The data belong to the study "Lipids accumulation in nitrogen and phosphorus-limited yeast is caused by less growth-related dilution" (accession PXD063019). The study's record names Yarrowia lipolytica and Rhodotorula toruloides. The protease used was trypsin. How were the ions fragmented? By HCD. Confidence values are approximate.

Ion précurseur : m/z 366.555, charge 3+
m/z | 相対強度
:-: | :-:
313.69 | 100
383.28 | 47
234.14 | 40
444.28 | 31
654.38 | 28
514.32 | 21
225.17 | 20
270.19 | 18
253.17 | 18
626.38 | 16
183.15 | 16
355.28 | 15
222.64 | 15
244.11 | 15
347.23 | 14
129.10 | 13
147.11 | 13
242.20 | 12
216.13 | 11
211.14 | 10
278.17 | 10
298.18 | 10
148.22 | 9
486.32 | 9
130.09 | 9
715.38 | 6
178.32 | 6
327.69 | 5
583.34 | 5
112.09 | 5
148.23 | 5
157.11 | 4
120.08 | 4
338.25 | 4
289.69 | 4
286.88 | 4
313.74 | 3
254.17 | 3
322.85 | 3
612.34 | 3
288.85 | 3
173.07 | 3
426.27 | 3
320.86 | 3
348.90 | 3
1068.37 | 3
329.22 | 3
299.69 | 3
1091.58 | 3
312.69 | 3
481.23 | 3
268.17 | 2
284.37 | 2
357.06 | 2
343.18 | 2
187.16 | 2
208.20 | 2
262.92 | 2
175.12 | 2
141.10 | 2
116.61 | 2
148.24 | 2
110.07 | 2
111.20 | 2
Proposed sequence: RILMS[Dehydrated]APLSK
Match confidence: probable, 90%
Other contenders: none found
PTMs: dehydration on S5
Chemical formula: C49H88N14O12S
Calculated monoisotopic mass: 1096.6427 Da
Neutral mass: 1096.643 Da
Order not fixed by the main ion series: R1-I2
Peak annotations: immonium R-NH3 = 112.09, y(1)-H2O = 129.10, y(1)-NH3 = 130.09, y(1) = 147.11, internal PL-CO = 183.15, internal PL = 211.14, y(2)-H2O = 216.13, y(4)++ = 222.64, y(2) = 234.14, a(2) = 242.20, b(2)-NH3 = 253.17, b(2) = 270.19, internal PLS = 298.18, b(6)++ = 327.69, y(3)-H2O = 329.22, y(3) = 347.23, a(3) = 355.28, b(3) = 383.28, y(4)-H2O = 426.27, y(4) = 444.28, a(4) = 486.32, b(4) = 514.32, b(5) = 583.34, a(6) = 626.38, b(6) = 654.38, y(7) = 715.38